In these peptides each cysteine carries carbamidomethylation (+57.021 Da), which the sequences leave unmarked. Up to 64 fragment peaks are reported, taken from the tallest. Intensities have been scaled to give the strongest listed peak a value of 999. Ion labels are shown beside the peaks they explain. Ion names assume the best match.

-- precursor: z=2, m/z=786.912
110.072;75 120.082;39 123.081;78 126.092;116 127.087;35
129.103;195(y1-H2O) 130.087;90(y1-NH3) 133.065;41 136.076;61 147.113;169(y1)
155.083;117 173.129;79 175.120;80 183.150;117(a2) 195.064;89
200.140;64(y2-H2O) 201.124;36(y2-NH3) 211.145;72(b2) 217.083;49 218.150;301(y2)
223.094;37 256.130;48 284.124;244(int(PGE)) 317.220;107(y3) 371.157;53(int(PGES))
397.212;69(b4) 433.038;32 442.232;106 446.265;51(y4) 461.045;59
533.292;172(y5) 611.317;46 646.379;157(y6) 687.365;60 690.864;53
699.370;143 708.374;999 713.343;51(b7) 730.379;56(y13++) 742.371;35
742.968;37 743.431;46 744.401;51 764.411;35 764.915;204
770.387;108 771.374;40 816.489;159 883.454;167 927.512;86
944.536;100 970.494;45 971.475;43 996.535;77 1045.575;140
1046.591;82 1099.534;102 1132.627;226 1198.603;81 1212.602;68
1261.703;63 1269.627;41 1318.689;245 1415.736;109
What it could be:
* IPGESTQK(+86.00)LSEVAK (0.99)
Mods: malonylation on K8
Theoretical neutral mass: 1571.8043 Da
Intensity explained: 29%
Backbone bonds with an ion: 10 of 13
Observed mass: 1571.809 Da
Order taken from the database: G3-E4, S5-Q7

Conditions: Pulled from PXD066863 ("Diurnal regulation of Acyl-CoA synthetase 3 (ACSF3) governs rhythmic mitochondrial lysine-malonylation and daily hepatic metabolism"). This sample is of Mus musculus origin. The study asks how the mitochondrial enzyme ACSF3 drives daily rhythms of protein lysine malonylation and hepatic metabolism. Livers from control shRNA and Acsf3 knockdown mice were collected around the clock, spiked with a common heavy SILAC liver reference, and malonylated peptides were enriched and quantified. The sample: material: liver; genotype: Acsf3 knockdown (sh-Acsf3); time: 21 hour; extract: anti-malonyl-lysine antibody enrichment; spike-in: heavy SILAC liver reference mix. For digestion, trypsin was used. MS instrument: Orbitrap Exploris 480 | fragmentation: HCD.